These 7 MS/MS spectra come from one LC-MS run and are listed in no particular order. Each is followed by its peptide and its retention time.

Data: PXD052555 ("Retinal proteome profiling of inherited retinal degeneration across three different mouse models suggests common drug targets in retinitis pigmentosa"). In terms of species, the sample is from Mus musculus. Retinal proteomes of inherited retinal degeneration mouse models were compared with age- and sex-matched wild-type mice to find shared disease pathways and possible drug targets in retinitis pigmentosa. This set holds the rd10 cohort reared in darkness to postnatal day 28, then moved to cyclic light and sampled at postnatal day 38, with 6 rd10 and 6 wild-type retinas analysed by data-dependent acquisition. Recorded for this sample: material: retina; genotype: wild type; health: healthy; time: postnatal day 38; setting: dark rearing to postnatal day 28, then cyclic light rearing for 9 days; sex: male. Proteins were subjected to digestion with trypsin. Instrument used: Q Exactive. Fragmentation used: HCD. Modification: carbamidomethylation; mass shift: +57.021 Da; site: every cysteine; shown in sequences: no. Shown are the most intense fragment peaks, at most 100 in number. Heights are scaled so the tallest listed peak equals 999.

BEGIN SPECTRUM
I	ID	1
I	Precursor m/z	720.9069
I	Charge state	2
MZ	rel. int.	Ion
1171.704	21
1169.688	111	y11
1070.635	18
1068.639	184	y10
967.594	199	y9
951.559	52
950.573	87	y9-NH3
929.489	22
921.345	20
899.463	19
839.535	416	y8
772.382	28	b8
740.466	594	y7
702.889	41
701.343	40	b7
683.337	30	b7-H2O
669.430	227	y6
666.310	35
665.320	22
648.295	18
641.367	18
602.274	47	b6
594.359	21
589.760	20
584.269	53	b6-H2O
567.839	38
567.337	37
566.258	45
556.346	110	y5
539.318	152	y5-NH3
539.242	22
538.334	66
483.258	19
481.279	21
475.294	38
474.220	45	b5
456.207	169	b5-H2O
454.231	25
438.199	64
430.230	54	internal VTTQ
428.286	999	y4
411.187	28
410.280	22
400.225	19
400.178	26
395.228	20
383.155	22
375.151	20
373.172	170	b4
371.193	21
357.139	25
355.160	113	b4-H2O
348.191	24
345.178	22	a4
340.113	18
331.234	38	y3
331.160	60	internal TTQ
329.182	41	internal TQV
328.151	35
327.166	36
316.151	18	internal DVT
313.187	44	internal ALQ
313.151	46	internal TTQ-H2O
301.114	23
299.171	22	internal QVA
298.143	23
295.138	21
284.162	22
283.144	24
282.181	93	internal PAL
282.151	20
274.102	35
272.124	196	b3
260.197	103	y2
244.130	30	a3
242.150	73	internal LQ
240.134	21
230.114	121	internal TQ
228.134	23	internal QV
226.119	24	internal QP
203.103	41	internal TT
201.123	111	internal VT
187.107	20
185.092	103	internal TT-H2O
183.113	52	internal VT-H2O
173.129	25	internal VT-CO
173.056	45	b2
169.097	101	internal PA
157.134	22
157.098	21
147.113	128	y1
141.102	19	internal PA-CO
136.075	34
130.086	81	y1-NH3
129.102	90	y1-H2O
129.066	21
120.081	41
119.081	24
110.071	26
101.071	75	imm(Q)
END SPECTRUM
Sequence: GDVTTQVALQPALK
Probability correct: 0.99
RT: 66.8 min

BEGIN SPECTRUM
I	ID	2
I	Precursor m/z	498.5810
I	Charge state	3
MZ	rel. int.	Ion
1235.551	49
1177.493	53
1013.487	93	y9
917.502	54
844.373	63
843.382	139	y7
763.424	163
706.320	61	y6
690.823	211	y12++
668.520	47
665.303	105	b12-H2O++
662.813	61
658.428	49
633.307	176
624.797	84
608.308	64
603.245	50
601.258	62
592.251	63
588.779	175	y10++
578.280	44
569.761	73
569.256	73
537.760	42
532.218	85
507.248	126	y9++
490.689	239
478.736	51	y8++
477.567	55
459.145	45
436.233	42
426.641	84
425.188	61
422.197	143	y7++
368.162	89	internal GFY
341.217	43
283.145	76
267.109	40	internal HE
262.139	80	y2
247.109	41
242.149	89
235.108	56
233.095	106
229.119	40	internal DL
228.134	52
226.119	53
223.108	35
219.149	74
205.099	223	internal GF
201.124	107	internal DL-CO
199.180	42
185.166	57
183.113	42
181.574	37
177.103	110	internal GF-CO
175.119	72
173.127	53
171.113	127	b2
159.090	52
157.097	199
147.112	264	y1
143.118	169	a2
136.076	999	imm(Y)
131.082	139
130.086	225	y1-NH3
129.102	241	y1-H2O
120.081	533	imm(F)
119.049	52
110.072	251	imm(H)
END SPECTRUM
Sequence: LGFYGLHESDLDK
Probability correct: 0.99
RT: 77.4 min

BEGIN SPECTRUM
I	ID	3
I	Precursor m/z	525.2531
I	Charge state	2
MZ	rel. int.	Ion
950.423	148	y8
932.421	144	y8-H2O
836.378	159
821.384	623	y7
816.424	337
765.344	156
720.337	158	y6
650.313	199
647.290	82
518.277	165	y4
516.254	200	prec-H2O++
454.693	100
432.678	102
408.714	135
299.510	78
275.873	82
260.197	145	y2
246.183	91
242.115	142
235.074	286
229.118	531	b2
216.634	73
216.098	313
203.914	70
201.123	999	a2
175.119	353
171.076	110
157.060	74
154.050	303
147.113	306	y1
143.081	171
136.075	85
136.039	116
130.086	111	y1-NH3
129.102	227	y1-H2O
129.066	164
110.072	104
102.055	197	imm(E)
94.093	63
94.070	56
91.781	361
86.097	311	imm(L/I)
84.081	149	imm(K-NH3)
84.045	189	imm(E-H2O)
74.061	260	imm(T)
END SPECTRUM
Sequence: VETSDEEIK
Probability correct: 0.99
RT: 20.7 min

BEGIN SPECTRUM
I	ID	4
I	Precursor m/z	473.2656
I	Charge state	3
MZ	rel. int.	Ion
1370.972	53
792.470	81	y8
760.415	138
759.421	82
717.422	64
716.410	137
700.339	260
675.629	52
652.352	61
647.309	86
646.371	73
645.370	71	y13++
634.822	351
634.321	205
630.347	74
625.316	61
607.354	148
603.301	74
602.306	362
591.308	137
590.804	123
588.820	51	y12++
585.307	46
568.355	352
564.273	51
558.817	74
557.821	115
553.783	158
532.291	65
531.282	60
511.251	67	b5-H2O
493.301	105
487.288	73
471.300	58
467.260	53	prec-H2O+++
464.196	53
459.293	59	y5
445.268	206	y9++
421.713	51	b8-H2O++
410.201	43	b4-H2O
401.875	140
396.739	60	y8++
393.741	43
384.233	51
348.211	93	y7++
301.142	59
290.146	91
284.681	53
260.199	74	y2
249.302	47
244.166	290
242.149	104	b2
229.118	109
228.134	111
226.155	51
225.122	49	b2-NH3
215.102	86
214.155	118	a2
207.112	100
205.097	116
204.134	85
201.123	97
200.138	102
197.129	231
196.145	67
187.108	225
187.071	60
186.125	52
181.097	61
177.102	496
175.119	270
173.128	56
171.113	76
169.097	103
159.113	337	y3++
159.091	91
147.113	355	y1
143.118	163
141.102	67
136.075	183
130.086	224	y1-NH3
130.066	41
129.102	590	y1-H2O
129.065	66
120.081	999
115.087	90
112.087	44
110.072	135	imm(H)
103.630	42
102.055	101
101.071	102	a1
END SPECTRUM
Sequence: QIADTPPHVAAGLK
Probability correct: 0.99
RT: 50.6 min

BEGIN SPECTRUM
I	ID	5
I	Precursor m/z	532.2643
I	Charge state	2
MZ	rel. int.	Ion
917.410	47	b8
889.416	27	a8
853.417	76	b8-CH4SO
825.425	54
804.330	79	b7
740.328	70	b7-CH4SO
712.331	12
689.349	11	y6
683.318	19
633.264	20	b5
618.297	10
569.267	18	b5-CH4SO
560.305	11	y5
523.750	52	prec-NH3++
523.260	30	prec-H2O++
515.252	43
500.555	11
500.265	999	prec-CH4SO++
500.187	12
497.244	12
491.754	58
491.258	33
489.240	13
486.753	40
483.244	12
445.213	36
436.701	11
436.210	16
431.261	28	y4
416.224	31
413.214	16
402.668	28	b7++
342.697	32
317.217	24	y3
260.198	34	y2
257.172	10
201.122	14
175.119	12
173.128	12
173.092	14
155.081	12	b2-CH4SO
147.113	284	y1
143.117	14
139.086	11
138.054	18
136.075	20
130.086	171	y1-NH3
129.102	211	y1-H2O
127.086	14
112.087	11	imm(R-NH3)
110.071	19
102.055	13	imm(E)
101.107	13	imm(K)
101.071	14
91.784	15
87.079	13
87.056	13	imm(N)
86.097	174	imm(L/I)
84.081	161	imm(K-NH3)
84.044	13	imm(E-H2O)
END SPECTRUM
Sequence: AM[+15.9949]REENGLK
Probability correct: 0.99
RT: 7.9 min

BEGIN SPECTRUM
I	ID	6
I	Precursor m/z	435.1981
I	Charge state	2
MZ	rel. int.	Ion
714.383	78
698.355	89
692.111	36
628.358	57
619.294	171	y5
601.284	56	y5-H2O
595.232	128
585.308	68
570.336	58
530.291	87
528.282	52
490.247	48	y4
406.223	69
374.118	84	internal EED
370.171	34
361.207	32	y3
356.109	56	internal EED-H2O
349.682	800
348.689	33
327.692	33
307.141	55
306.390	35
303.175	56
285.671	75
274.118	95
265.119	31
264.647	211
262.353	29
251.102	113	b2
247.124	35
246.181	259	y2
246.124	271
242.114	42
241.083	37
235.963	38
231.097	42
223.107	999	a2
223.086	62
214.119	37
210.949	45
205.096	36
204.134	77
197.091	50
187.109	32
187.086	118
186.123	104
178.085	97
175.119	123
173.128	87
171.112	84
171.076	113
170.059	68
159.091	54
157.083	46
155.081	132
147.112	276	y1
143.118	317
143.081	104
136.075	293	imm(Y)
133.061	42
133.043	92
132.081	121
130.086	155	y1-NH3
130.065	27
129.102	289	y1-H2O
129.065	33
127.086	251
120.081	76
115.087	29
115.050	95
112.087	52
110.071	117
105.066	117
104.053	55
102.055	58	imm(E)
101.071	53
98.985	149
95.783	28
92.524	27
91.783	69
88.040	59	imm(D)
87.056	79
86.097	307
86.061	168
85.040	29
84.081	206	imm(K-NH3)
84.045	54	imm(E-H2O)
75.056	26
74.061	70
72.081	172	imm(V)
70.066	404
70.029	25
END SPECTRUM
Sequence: SYEEDVK
Probability correct: 0.99
RT: 20.2 min

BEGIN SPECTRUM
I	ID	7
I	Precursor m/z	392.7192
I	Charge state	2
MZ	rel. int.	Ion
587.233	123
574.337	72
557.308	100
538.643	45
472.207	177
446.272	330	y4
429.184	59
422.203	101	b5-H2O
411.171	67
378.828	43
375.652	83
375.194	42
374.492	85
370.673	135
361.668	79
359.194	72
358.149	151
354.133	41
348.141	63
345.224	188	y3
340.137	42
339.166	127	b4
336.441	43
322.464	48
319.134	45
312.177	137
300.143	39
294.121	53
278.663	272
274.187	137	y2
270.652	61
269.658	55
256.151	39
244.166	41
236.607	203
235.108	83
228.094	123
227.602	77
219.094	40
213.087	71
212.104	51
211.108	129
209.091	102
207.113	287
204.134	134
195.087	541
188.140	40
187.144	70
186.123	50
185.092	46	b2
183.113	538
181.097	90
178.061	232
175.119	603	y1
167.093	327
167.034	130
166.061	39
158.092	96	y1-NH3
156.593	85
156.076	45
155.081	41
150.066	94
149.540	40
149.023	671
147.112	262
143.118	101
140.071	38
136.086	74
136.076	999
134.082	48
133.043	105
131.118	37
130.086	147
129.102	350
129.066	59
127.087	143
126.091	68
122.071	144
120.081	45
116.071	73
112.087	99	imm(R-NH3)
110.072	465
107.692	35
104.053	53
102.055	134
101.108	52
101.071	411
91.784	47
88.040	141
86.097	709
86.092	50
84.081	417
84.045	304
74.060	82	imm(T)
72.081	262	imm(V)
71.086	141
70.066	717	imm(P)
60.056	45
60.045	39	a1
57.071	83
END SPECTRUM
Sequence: SPPGTAVR
Probability correct: 0.98
RT: 13.6 min